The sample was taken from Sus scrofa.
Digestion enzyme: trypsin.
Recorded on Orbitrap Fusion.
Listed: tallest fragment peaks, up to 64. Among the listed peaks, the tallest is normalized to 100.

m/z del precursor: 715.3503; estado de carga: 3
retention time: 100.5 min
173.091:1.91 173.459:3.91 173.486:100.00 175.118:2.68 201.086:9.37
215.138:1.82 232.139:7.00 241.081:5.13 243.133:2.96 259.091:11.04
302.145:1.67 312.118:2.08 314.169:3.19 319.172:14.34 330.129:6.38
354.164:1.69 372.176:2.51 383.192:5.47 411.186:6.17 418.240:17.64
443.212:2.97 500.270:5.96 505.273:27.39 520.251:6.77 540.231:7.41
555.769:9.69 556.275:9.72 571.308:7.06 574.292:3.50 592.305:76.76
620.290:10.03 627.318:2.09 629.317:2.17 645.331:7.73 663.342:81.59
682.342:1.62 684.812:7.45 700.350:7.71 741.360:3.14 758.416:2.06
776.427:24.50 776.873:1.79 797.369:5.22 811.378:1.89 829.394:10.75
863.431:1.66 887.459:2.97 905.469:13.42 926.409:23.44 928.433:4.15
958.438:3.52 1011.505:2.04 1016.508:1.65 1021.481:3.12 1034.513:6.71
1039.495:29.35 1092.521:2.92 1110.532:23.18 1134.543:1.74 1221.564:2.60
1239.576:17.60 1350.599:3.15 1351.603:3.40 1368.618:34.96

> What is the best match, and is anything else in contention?
[-17.0265]-QADLEKEELAEELASSVSGR, 99%

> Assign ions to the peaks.
mz,ion
173.091,int. AE-CO
175.118,y1
201.086,int. AE
215.138,int. LE-CO
232.139,y2
241.081,int. EE-H2O
243.133,int. LE
259.091,int. EE
302.145,y3-NH3
312.118,int. AEE-H2O
314.169,int. ELA
319.172,y3
330.129,int. AEE
354.164,int. EEL-H2O
372.176,int. EEL
383.192,a4
411.186,b4
418.240,y4
443.212,int. EELA
500.270,int. LEKE
505.273,y5
520.251,b9^2
540.231,b5
555.769,b10^2
556.275,b10^2 13C
574.292,y6-H2O
592.305,y6
620.290,b11^2
645.331,y7-H2O
663.342,y7
684.812,b12^2
741.360,b13^2
758.416,y8-H2O
776.427,y8
776.873,b14^2
797.369,b7
811.378,b15-H2O^2
887.459,y9-H2O
905.469,y9
926.409,b8
1011.505,a9
1016.508,y10-H2O
1021.481,b9-H2O
1034.513,y10
1039.495,b9
1092.521,b10-H2O
1110.532,b10
1221.564,b11-H2O
1239.576,b11
1350.599,b12-H2O
1351.603,b12-H2O 13C
1368.618,b12

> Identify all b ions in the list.
b4, b5, b7, b8, b9, b10, b11, b12, b13 and b14.

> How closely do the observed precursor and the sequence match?
We calculate m/z 715.3500, so the error is +0.5 ppm.